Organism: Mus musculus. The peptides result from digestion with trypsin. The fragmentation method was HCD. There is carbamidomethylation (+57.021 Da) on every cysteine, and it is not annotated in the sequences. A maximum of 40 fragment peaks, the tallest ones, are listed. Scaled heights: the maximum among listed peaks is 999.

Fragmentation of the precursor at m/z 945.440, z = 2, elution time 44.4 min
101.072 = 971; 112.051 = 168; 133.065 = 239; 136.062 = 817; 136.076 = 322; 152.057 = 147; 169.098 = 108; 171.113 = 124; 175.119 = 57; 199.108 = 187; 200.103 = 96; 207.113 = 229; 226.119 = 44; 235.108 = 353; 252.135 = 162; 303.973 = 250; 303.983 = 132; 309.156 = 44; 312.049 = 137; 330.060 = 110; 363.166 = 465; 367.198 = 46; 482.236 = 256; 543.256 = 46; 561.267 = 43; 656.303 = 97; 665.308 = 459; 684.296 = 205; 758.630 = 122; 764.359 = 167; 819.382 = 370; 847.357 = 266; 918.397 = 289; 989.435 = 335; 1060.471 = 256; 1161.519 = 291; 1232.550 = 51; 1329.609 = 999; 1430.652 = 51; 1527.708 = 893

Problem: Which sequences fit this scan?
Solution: YAQPTPATAAAYSDSYGR
P(correct): 0.99
Other possibilities: n/a

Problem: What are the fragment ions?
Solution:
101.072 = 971 immonium Q; 112.051 = 168 n/a; 133.065 = 239 n/a; 136.062 = 817 n/a; 136.076 = 322 immonium Y; 152.057 = 147 n/a; 169.098 = 108 int. PA; 171.113 = 124 int. PT-CO; 175.119 = 57 y1; 199.108 = 187 int. PT; 200.103 = 96 int. AQ; 207.113 = 229 a2; 226.119 = 44 int. QP; 235.108 = 353 b2; 252.135 = 162 n/a; 303.973 = 250 n/a; 303.983 = 132 n/a; 309.156 = 44 n/a; 312.049 = 137 n/a; 330.060 = 110 n/a; 363.166 = 465 b3; 367.198 = 46 int. PTPA; 482.236 = 256 y4; 543.256 = 46 b5-H2O; 561.267 = 43 b5; 656.303 = 97 y13-H2O^2; 665.308 = 459 y13^2; 684.296 = 205 y6; 758.630 = 122 n/a; 764.359 = 167 y15^2; 819.382 = 370 y16-H2O^2; 847.357 = 266 y7; 918.397 = 289 y8; 989.435 = 335 y9; 1060.471 = 256 y10; 1161.519 = 291 y11; 1232.550 = 51 y12; 1329.609 = 999 y13; 1430.652 = 51 y14; 1527.708 = 893 y15

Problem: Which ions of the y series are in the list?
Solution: y1, y4, y6, y7, y8, y9, y10, y11, y12, y13, y14 and y15.